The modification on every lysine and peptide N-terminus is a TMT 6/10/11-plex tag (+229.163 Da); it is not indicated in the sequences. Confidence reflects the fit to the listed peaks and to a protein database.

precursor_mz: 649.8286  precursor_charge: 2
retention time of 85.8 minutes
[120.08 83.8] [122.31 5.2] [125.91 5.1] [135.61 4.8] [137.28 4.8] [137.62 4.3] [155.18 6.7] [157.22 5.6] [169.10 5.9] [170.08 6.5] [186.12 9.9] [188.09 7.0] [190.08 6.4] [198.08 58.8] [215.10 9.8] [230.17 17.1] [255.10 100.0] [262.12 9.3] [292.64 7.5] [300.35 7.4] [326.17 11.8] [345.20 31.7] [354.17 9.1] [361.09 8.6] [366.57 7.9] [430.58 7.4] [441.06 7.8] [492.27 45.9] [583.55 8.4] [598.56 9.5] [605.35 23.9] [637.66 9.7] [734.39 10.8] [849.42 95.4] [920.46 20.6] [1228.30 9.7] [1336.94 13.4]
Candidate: DFLEDAFNV
Confidence: 0.99
Modified residues: only the fixed ones
Explained intensity: 50%
Bonds covered: 6 of 8
Measured neutral mass: 1297.643 Da
Peptide ends: one end was not made by the enzyme
Order taken from the database: F7-V9
Annotation:
| m/z | ion |
|---|---|
| 120.08 | imm F |
| 215.10 | y2-17 |
| 230.17 | whole tag |
| 262.12 | int. FN |
| 345.20 | b1 |
| 492.27 | b2 |
| 605.35 | b3 |
| 734.39 | b4 |
| 849.42 | b5 |
| 920.46 | b6 |

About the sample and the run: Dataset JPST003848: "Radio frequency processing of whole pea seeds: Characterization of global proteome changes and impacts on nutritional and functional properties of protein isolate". The biological material was derived from Lathyrus oleraceus subsp. oleraceus. Recorded for this sample: material: seed protein isolate. The protein sample was treated with trypsin for digestion. Peptides were fragmented with HCD and the spectra were recorded on Q Exactive.